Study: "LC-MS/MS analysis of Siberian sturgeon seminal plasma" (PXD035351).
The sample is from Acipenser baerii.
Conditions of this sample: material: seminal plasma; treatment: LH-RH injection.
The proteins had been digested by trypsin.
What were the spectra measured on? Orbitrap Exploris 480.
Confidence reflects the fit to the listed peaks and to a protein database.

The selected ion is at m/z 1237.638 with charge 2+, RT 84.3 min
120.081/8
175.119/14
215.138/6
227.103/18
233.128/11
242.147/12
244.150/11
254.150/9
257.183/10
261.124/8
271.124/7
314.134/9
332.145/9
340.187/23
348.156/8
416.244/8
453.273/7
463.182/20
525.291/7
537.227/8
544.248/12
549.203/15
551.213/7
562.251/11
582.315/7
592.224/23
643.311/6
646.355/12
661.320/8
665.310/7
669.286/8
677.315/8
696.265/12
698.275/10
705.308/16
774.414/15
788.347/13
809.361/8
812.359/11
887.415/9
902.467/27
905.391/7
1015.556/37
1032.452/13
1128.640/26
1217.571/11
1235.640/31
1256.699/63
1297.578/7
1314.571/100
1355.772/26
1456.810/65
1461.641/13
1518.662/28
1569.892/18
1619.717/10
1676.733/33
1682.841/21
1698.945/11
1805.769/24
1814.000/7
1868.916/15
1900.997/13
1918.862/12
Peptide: no confident match